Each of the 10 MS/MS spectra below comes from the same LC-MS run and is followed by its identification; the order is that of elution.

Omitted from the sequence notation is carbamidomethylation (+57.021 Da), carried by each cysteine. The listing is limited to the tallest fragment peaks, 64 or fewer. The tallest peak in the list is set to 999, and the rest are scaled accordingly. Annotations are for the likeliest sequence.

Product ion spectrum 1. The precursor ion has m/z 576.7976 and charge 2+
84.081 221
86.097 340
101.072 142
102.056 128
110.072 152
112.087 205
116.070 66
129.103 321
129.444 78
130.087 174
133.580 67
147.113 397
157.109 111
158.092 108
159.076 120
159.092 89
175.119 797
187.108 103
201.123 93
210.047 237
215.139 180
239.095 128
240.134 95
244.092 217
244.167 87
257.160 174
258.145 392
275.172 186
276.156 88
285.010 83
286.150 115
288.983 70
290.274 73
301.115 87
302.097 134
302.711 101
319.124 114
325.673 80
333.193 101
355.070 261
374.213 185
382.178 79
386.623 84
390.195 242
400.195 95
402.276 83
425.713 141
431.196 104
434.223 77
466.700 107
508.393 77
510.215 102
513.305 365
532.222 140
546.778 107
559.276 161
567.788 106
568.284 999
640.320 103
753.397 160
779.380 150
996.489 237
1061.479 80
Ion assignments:
175.119	y1
374.213	y3
640.320	y5
753.397	y6
996.489	y8
400.195	b3
325.673	b5^2
779.380	b6
390.195	b6^2
425.713	b7^2
157.109	y1-18
158.092	y1-17
286.150	y2-17
567.788	precursor-18^2
568.284	precursor-17^2
86.097	imm L/I
101.072	imm Q
102.056	imm E
110.072	imm H
112.087	imm R-17
Proposed peptide: RNEIHEAQR, almost certain
Precursor error: +0.9 ppm

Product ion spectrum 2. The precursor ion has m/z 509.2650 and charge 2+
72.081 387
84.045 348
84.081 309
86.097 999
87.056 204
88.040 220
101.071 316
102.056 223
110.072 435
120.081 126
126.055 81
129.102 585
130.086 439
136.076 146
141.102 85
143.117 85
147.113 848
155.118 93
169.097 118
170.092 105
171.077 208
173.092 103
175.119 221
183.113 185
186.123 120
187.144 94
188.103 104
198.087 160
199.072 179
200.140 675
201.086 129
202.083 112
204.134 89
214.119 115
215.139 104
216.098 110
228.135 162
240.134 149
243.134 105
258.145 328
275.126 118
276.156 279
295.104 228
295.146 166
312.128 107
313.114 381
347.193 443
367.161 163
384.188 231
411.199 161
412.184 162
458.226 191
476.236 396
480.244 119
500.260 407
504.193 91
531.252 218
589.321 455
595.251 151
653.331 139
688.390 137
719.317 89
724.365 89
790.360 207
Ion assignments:
147.113	y1
276.156	y2
347.193	y3
476.236	y4
589.321	y5
688.390	y6
216.098	b2
129.102	y1-18
130.086	y1-17
258.145	y2-18
458.226	y4-18
198.087	b2-18
199.072	b2-17
312.128	b3-18
313.114	b3-17
411.199	b4-18
412.184	b4-17
653.331	b6-18
724.365	b7-18
101.071	a1
188.103	a2
500.260	precursor-18^2
173.092	internal EA-28
186.123	internal NV-28
201.086	internal EA
202.083	internal SN
214.119	internal NV
215.139	internal IE-28
243.134	internal IE
72.081	imm V
84.045	imm E-18
84.081	imm K-17
86.097	imm L/I
87.056	imm N
102.056	imm E
Proposed peptide: QSNVIEAEK, almost certain
Precursor error: +1.6 ppm

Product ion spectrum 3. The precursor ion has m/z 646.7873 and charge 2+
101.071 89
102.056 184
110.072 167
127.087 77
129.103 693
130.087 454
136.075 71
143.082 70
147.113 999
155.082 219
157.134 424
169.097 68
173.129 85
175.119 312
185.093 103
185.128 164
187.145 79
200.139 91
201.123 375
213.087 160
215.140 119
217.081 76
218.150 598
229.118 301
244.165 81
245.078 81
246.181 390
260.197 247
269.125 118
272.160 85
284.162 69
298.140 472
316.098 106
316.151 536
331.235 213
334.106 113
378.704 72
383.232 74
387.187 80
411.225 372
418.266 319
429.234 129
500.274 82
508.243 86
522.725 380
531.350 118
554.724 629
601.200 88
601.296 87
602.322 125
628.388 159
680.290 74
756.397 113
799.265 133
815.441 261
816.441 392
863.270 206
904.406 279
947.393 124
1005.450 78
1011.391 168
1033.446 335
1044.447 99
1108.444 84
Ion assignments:
147.113	y1
246.181	y2
508.243	y4
680.290	y6
1011.391	y9
1108.444	y10
554.724	y10^2
185.128	b2
129.103	y1-18
130.087	y1-17
947.393	y9-64
1044.447	y10-64
522.725	y10-64^2
157.134	a2
269.125	internal PGN
601.200	internal PGNCGD
Proposed peptide: ALPGNCGDM[Oxidation]DVK, almost certain
Precursor error: +4.9 ppm

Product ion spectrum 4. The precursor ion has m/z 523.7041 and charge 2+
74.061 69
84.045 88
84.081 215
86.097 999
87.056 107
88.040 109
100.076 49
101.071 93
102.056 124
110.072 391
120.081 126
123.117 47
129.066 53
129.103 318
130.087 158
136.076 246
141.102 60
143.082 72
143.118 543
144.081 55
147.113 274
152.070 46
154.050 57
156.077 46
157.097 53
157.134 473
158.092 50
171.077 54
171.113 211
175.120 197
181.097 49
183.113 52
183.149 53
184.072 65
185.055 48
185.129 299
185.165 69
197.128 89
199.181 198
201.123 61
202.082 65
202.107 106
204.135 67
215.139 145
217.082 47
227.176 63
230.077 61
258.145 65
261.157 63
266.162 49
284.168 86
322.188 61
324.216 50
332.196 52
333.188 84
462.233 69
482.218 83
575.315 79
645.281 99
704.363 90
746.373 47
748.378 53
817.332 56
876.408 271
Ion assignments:
175.120	y1
322.188	y2
482.218	y3
645.281	y4
817.332	y6
230.077	b2
158.092	y1-17
87.056	a1
202.082	a2
88.040	imm D
120.081	imm F
136.076	imm Y
Proposed peptide: NDGDYCFR, highly likely
Precursor error: +1.2 ppm
Probably co-isolated: AVGDELETGR, 2+, precursor 523.76. Ions: b2 171.113, y3 333.188, y4 462.233, y5 575.315, y6 704.363, y8 876.408

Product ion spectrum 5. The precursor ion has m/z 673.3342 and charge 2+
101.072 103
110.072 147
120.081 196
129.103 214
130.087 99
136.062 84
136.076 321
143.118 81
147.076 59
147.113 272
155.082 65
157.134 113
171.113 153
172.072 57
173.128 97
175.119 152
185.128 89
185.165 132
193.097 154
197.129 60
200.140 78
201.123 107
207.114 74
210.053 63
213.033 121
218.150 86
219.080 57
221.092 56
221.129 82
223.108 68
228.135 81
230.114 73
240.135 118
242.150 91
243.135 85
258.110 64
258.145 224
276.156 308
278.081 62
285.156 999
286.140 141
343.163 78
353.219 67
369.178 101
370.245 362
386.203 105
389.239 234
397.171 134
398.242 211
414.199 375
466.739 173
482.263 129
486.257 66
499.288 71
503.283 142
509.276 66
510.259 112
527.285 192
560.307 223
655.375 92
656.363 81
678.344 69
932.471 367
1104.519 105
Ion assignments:
147.113	y1
218.150	y2
932.471	y10
466.739	y10^2
1104.519	y12
242.150	b3
414.199	b5
129.103	y1-18
130.087	y1-17
200.140	y2-18
201.123	y2-17
370.245	y4-18
101.072	a2
386.203	a5
Proposed peptide: AGLGDPSDSASAVAK, highly likely
Precursor error: +1.3 ppm

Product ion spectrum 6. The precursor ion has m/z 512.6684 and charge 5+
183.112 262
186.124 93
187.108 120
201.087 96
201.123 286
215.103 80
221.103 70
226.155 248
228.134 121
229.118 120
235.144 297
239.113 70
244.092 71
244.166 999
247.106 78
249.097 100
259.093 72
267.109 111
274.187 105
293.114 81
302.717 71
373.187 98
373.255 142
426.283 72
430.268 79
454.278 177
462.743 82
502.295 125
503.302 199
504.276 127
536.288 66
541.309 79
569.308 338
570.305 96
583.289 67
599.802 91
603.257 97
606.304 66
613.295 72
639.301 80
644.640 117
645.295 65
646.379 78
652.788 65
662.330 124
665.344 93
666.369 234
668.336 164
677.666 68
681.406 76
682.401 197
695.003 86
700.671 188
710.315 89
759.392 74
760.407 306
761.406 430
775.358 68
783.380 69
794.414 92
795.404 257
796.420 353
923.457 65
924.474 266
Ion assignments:
244.166	y2
430.268	y4
924.474	y8
462.743	y8^2
599.802	y10^2
668.336	y11^2
783.380	y13^2
215.103	b2
569.308	b5
677.666	b17^3
226.155	y2-18
187.108	a2
541.309	a5
373.187	internal DTR
454.278	internal TRPV
Proposed peptide: VDTRPVINVETHHHHEEVSVPK, highly likely
Precursor error: +2.6 ppm

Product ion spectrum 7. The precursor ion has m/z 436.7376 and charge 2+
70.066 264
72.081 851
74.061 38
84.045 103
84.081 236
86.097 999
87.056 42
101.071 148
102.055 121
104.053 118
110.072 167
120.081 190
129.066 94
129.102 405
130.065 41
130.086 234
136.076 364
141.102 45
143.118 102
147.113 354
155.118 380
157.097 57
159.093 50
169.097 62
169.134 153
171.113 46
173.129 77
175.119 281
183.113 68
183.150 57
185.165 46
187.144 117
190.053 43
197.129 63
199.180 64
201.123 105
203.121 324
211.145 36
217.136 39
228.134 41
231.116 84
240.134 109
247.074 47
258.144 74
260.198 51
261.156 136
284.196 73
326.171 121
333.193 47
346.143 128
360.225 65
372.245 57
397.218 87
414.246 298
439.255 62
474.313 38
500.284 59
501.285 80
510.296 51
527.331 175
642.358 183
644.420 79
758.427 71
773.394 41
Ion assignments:
175.119	y1
414.246	y4
527.331	y5
642.358	y6
773.394	y7
231.116	b2
346.143	b3
397.218	y4-17
203.121	a2
141.102	internal PA-28
169.097	internal PA
183.150	internal IP-28
211.145	internal IP
240.134	internal PAA
247.074	internal MD
326.171	internal DIP
70.066	imm P
72.081	imm V
86.097	imm L/I
104.053	imm M
Proposed peptide: VMDIPAAR, highly likely
Precursor error: +2.4 ppm

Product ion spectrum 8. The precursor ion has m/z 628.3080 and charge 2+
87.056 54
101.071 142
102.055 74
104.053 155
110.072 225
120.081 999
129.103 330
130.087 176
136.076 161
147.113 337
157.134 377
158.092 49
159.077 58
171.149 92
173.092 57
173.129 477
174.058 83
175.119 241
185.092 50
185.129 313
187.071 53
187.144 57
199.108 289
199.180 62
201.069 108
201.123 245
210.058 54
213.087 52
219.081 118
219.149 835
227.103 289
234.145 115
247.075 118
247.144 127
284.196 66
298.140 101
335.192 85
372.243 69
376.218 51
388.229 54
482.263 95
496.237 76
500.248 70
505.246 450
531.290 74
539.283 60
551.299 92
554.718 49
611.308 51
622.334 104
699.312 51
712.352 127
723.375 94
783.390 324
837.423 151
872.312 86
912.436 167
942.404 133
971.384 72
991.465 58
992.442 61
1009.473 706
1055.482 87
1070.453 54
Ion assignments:
175.119	y1
388.229	y3
551.299	y4
622.334	y5
723.375	y6
837.423	y7
1009.473	y9
505.246	y9^2
247.144	b2
158.092	y1-17
991.465	y9-18
992.442	y9-17
496.237	y9-18^2
219.149	a2
87.056	imm N
120.081	imm F
136.076	imm Y
Proposed peptide: FVGDNTAYNVR, almost certain
Precursor error: +1.7 ppm
Probably co-isolated: MDPEATEFTSK, 2+, precursor 628.28. Ions: y1 147.113, y2 234.145, b2 247.075, y3 335.192, y4 482.263, y5 611.308, y6 712.352, y7 783.390, y8 912.436

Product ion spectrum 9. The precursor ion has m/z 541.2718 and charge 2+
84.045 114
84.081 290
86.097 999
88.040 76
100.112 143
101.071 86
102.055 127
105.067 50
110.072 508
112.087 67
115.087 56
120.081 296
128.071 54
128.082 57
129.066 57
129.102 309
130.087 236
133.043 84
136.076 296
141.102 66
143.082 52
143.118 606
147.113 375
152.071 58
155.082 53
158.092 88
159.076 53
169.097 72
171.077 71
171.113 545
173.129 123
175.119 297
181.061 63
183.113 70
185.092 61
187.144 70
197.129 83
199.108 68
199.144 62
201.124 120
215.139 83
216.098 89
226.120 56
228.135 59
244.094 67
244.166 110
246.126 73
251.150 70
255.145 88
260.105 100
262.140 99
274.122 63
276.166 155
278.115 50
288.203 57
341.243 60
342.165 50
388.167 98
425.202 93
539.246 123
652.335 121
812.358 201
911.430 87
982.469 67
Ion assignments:
147.113	y1
262.140	y2
425.202	y3
539.246	y4
652.335	y5
812.358	y6
911.430	y7
982.469	y8
171.113	b2
129.102	y1-18
130.087	y1-17
143.118	a2
228.135	internal LN
246.126	internal CL-28
260.105	internal VC
274.122	internal CL
278.115	internal NY
388.167	internal CLN
84.081	imm K-17
86.097	imm L/I
88.040	imm D
133.043	imm C(cam)
136.076	imm Y
Proposed peptide: VAVCLNYDK, almost certain
Precursor error: +1.5 ppm

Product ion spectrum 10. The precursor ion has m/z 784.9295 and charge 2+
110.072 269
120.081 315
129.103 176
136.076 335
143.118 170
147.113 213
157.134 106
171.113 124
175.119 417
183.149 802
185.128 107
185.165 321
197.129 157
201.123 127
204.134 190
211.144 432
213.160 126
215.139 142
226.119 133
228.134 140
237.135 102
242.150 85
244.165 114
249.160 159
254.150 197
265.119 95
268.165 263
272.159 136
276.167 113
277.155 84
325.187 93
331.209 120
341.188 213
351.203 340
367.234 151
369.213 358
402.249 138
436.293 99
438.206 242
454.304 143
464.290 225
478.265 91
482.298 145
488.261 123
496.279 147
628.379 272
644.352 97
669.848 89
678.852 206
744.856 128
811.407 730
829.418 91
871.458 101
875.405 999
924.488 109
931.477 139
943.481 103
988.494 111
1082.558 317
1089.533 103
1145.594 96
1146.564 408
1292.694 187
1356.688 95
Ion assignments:
175.119	y1
402.249	y3
875.405	y7
438.206	y7^2
988.494	y8
1089.533	y9
1146.564	y10
1356.688	y12
678.852	y12^2
213.160	b2
811.407	y7-64
924.488	y8-64
1082.558	y10-64
1292.694	y12-64
669.848	y12-18^2
185.165	a2
254.150	internal LGT-18
268.165	internal PLG
272.159	internal LGT
367.234	internal VPLG
369.213	internal PLGT
482.298	internal PLGTL
Proposed peptide: LVPLGTLPM[Oxidation]NDVQR, almost certain
Precursor error: +3.3 ppm

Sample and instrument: Species in the dataset: Caenorhabditis elegans and Homo sapiens. Proteolytic enzyme: trypsin. Spectra from Q Exactive HF, fragmentation method HCD.